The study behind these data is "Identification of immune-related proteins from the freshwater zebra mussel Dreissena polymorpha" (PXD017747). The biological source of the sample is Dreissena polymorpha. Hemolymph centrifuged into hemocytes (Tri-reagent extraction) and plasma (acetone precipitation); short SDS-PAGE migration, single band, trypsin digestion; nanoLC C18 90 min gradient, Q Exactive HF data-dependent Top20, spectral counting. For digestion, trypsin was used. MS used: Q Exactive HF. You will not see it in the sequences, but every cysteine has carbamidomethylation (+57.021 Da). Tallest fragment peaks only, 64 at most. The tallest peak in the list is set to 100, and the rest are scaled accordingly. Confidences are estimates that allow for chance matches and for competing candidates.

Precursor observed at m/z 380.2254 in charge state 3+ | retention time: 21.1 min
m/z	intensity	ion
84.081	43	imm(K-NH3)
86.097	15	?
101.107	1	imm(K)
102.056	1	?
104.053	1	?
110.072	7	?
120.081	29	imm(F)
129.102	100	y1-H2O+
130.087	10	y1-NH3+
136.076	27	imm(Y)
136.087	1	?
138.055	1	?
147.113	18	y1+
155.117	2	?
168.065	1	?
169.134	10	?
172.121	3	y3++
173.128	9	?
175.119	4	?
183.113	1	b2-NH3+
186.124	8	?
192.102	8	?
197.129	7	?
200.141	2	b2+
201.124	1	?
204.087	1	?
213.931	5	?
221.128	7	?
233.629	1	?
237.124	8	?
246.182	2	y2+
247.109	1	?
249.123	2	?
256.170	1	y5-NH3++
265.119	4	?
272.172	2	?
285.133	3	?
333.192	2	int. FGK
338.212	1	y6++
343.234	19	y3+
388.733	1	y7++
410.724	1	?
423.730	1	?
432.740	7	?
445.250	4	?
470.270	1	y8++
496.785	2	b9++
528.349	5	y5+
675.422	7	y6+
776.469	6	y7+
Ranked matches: {"AKYTFGKPVK": "99%"}
Formula: C55H87N13O13; Monoisotopic mass: 1137.6546 Da; Precursor error: -0.2 ppm; Matched intensity: 69%; Bonds covered: 7 of 9; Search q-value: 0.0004